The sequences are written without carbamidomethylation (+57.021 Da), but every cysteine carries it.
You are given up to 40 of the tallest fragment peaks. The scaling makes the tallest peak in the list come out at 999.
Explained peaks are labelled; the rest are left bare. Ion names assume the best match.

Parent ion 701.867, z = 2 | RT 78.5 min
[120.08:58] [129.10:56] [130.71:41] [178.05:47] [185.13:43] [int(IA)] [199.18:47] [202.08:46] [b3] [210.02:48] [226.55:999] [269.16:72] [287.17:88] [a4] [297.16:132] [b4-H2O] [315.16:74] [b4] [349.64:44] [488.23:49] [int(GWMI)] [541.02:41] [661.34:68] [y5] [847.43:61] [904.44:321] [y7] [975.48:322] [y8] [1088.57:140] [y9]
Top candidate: GGSIIAGWMIQNR (confidence 99%)
Calculated monoisotopic mass: 1401.7187 Da
Explained intensity: 46%
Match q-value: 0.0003
Order not shown by the fragments: G1-S3, G7-W8, M9-R13

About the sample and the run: Sample origin: Fervidobacterium changbaicum. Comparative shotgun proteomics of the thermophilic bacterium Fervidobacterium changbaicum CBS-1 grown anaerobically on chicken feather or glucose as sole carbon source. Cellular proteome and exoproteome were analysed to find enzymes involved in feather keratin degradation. Conditions of this sample: strain: CBS-1; genome: CP026721. Protein digestion was performed with trypsin. MS instrument: Orbitrap Exploris 480.